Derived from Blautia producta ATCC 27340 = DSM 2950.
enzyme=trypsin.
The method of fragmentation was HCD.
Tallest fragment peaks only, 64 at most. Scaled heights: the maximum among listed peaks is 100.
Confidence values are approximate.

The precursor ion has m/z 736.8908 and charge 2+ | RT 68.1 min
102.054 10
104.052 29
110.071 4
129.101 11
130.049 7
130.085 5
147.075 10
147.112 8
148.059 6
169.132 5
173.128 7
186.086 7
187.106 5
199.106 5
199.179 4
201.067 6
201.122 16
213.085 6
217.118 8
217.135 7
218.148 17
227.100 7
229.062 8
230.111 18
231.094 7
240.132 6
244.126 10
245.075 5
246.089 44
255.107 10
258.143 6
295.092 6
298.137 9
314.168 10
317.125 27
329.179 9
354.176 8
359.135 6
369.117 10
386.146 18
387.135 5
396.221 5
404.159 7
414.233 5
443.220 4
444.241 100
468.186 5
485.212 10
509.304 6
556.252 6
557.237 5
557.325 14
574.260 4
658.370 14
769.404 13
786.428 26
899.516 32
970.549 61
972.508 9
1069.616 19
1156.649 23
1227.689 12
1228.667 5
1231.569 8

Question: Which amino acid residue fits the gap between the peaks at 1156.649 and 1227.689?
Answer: That is a gap of 71.040, so it matches alanine (A) (residue mass 71.037).

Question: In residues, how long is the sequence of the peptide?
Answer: 14 residues.

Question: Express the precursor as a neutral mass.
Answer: 1471.767 Da = 2 × (m/z − 1.00728).

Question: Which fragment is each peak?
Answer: y1 (147.112) | y2 (218.148) | y4 (444.241) | y5 (557.325) | y6 (658.370) | y7 (786.428) | y8 (899.516) | y9 (970.549) | y10 (1069.616) | y11 (1156.649) | y12 (1227.689) | b2 (246.089) | b3 (317.125) | b4 (404.159) | b6 (574.260) | y1-H2O (129.101) | y1-NH3 (130.085) | y2-NH3 (201.122) | y3-H2O (329.179) | y7-NH3 (769.404) | b2-NH3 (229.062) | b4-H2O (386.146) | b5-H2O (485.212) | b6-H2O (556.252) | b6-NH3 (557.237) | internal NA (186.086) | internal SV (187.106) | internal PE-CO (199.106) | internal PE (227.100) | internal QT (230.111) | internal ASV-H2O (240.132) | internal ASV (258.143) | internal PEA (298.137) | internal AIQT (414.233) | immonium E (102.054) | immonium M (104.052)

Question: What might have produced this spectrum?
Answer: MNASVAIQTLPEAK (secure)

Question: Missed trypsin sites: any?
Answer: There are none.